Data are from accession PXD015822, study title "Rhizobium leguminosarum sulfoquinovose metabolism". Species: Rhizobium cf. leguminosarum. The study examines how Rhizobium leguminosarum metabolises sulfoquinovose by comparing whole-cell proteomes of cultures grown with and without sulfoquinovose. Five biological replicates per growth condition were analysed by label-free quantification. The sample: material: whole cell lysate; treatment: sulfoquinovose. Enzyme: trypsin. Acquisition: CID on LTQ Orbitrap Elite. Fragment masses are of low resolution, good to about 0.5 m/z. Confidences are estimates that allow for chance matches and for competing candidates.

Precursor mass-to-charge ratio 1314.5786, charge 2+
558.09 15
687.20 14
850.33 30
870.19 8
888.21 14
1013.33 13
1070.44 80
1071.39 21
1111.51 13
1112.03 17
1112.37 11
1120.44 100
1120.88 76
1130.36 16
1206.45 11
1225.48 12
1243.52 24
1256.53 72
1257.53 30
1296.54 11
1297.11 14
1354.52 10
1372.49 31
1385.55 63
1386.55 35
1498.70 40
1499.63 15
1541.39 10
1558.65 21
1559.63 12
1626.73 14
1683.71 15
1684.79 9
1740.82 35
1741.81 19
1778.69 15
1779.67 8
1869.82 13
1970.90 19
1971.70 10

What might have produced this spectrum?
* DTGDPATTEGGQIEWGYYEATNPR (very high)

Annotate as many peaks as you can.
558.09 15 y5
687.20 14 y6
850.33 30 y7
870.19 8 b9-18
888.21 14 b9
1013.33 13 y8
1070.44 80 y9
1071.39 21 y9 13C
1111.51 13 y20-18^2
1112.03 17 n/a
1112.37 11 n/a
1120.44 100 y20^2
1120.88 76 n/a
1130.36 16 b12
1206.45 11 y22^2
1225.48 12 b13-18
1243.52 24 b13
1256.53 72 y10
1257.53 30 y10 13C
1296.54 11 n/a
1297.11 14 n/a
1354.52 10 b14-18
1372.49 31 b14
1385.55 63 y11
1386.55 35 y11 13C
1498.70 40 y12
1499.63 15 y12 13C
1541.39 10 n/a
1558.65 21 b15
1559.63 12 b15 13C
1626.73 14 y13
1683.71 15 y14
1684.79 9 y14 13C
1740.82 35 y15
1741.81 19 y15 13C
1778.69 15 b17
1779.67 8 b17 13C
1869.82 13 y16
1970.90 19 y17
1971.70 10 n/a

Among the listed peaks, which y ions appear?
y5, y6, y7, y8, y9, y10, y11, y12, y13, y14, y15, y16, y17, y20 and y22.

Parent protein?
Dehydrogenase (A4A59_10485, A0A154IPR6, Rhizobium leguminosarum), residues 263 to 286 (shared; other genes: 16).

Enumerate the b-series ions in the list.
b9, b12, b13, b14, b15 and b17.

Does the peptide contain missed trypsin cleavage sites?
None.